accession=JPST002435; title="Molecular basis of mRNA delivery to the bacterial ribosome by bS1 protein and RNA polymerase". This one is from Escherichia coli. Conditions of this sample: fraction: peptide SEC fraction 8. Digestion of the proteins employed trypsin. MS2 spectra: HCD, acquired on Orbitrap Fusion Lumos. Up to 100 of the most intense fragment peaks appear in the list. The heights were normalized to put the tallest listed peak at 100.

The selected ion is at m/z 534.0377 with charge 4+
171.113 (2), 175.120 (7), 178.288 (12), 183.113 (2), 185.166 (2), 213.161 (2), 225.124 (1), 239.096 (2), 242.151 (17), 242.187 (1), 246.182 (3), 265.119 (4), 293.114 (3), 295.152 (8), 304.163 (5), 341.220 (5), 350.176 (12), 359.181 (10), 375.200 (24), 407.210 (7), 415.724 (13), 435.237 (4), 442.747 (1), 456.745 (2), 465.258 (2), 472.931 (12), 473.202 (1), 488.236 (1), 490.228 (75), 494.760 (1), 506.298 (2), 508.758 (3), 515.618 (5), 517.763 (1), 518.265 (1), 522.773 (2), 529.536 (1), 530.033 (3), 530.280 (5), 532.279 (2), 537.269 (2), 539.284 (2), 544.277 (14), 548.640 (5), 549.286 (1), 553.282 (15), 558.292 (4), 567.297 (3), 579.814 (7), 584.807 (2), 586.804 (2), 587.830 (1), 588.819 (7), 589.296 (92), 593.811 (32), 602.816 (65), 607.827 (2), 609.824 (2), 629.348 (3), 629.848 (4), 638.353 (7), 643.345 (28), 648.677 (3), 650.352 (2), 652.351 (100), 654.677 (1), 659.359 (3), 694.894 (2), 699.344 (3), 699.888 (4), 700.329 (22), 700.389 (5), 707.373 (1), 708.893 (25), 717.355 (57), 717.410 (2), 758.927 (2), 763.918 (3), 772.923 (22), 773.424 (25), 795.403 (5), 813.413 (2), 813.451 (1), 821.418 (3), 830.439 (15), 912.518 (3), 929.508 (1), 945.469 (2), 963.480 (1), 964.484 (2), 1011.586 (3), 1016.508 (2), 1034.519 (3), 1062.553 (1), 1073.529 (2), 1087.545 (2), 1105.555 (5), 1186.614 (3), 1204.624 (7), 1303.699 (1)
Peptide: EYKKGDEIAAVVLQVDAER (confidence 99%)
Mods: none; Elemental formula: C93H153N25O32; Explained intensity: 87%; Observed mass: 2132.122 Da; Order taken from the database: E1-Y2, K3-I8
Peak labels:
internal-AV 171.113
y1 175.120
internal-VL-28 185.166
internal-VL 213.161
internal-LQ 242.151
a2 265.119
b2 293.114
y5^2 295.152
y2 304.163
internal-VLQ 341.220
y6-18^2 350.176
y6^2 359.181
y3 375.200
y7-17^2 407.210
y7^2 415.724
b12^3 435.237
y8-17^2 456.745
y8^2 465.258
b13^3 472.931
y4-17 473.202
y4 490.228
b9-18^2 508.758
b14^3 515.618
b9^2 517.763
b9^2+i 518.265
precursor-18^4 529.536
b4-17 532.279
b10-18^2 544.277
b15^3 548.640
b10^2 553.282
y5 589.296
b11-18^2 593.811
b11^2 602.816
b12-18^2 643.345
b12^2 652.351
y6-18 699.344
b13-18^2 699.888
y6-17 700.329
b13-18^2+i 700.389
b13^2 708.893
y6 717.355
b14-18^2 763.918
b14^2 772.923
b14^2+i 773.424
y7-17 813.413
b15-18^2 813.451
y7 830.439
y8 929.508
b8-18 945.469
b8 963.480
b8+i 964.484
b9-18 1016.508
b9 1034.519
b10-18 1087.545
b10 1105.555
b11-18 1186.614
b11 1204.624
b12 1303.699